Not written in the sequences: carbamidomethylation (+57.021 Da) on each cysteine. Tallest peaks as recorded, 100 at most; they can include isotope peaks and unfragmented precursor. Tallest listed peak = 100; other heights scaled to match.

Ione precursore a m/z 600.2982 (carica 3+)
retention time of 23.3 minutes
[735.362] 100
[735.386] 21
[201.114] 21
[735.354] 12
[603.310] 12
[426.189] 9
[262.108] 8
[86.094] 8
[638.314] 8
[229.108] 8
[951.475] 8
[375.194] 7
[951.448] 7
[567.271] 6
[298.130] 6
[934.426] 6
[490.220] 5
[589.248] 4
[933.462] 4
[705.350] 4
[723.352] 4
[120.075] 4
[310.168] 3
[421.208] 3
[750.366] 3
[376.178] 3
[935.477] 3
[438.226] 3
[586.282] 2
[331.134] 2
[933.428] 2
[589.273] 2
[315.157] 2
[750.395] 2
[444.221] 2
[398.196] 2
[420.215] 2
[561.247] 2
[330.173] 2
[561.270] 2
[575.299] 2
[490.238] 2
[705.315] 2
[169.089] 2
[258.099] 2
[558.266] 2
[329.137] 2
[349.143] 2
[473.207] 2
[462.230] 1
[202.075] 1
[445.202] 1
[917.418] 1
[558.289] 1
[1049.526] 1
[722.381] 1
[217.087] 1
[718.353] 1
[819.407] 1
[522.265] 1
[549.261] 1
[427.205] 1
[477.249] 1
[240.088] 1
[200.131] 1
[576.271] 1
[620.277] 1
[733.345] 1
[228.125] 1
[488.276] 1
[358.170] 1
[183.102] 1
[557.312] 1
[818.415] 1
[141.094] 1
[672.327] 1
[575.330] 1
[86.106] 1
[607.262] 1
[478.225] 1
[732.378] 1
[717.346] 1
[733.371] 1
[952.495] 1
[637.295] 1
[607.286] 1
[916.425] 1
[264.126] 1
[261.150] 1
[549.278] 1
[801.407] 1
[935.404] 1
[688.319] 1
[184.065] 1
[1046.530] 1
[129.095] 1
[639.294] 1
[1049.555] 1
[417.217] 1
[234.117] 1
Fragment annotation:
| m/z | ion |
|---|---|
| 86.094 | imm. L/I |
| 310.168 | y2 |
| 358.170 | b3-H2O |
| 376.178 | b3 |
| 421.208 | y3-NH3 |
| 438.226 | y3 |
| 462.230 | a4 |
| 473.207 | b4-NH3 |
| 490.238 | b4 |
| 522.265 | int FNLF |
| 549.261 | y4-H2O |
| 567.271 | y4 |
| 586.282 | b5-NH3 |
| 603.310 | b5 |
| 638.314 | y5 |
| 717.346 | y6-H2O |
| 718.353 | y6-NH3 |
| 722.381 | a6 |
| 732.378 | b6-H2O |
| 733.345 | b6-NH3 |
| 735.362 | y6 |
| 750.395 | b6 |
| 933.462 | b8-H2O |
| 934.426 | b8-NH3 |
| 935.477 | y8 |
| 951.448 | b8 |
| 1046.530 | b9-H2O |
| 1049.526 | y9 |
Proposed peptides:
- DIFNLFNSIPAEQYK, confident, 99%
Monoisotopic mass: 1797.8938 Da; Share of listed intensity explained: 49%; Bonds covered: 11 of 14; Residues whose order the peaks leave open: D1-F3, Y14-K15

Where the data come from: Bacterial cell lysates digested with trypsin, with phosphopeptide analysis; LC-MS/MS on Q Exactive and TripleTOF 5600 instruments. Sample details: organism: Helicobacter pylori. Digestion was done with trypsin.